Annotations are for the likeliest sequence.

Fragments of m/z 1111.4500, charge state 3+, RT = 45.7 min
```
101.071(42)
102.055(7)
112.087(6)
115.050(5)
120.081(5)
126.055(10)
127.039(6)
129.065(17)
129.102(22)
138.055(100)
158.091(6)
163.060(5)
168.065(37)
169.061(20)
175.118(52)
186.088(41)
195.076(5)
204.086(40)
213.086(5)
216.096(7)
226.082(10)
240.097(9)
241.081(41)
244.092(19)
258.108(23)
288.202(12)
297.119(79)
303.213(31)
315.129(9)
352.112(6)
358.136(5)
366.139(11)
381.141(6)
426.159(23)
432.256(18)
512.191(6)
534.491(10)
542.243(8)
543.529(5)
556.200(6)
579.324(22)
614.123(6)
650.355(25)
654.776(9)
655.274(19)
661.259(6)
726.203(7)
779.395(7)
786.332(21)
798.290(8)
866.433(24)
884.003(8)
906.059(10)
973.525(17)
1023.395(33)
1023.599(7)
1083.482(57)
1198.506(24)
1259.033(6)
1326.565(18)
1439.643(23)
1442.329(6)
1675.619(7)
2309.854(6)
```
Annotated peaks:
y1: 175.12
y2: 303.21
y3: 432.26
y4: 579.32
y5: 650.36
y6: 779.40
y7: 866.43
y9: 1083.48
y9++: 542.24
y10: 1198.51
y11: 1326.57
y12: 1439.64
b3: 315.13
y1-NH3: 158.09
y11-H2O++: 654.78
y11-NH3++: 655.27
b2-H2O: 169.06
b3-H2O: 297.12
b4-H2O: 426.16
b7-H2O: 798.29
a1: 102.06
int(GG): 115.05
int(GQ): 186.09
int(EN-CO): 216.10
int(EN-H2O): 226.08
int(QE-H2O): 240.10
int(EN): 244.09
int(QE): 258.11
int(NEN): 358.14
immonium Q: 101.07
immonium R-NH3: 112.09
immonium F: 120.08
Suggested sequence: EGQEENETC[Carbamidomethyl]SGGNENQELQDGC[Carbamidomethyl]SEAFEKR isolated at M+1 (confidence 0.80) or something unlisted (confidence 0.20)
Precursor neutral mass: 3331.328 Da (M+1 peak)

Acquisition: Sample species: Homo sapiens. Experimental condition: material: peripheral blood mononuclear cells; treatment: inflammatory stimulation plus dexamethasone; extract: cytoplasmic proteins. Digestion enzyme: trypsin. The technique used to fragment the peptides was HCD.